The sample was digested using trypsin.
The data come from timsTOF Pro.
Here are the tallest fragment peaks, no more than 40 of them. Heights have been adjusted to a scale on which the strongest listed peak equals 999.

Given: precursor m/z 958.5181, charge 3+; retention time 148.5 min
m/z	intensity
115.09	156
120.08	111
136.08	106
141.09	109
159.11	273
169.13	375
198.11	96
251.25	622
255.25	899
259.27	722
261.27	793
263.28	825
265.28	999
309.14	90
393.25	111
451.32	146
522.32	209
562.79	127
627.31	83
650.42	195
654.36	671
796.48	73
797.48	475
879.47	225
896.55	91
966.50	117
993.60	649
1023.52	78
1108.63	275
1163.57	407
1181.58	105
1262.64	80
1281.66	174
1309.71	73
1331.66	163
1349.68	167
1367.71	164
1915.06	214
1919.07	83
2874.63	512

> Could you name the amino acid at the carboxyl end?
That is lysine (K).

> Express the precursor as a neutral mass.
Neutral mass = 3 × (m/z − 1.00728) = 2872.532 Da.

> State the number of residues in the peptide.
Residue count: 22.

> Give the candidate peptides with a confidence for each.
[TMTpro]-FAMPQSGTGVSVEAVDPVFQAK[TMTpro] (almost certain)

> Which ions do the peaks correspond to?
{"y1+": 451.32, "y3+": 650.42, "y4+": 797.48, "y5+": 896.55, "y6+": 993.60, "y7+": 1108.63, "b3+": 654.36, "b5+": 879.47, "b6+": 966.50, "b7+": 1023.52, "b9+": 1181.58, "b11+": 1367.71, "b9-H2O+": 1163.57, "b10-H2O+": 1262.64, "b11-H2O+": 1349.68, "immonium F": 120.08}

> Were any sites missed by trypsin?
It has none.

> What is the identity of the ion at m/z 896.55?
mz=896.55; ion=y5+; description=the last 5 residues (VFQAK), charge 1+

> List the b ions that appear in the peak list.
b3, b5, b6, b7, b9 and b11.

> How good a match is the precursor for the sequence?
The theoretical value, m/z 958.5169, yields a relative error of +1.2 ppm.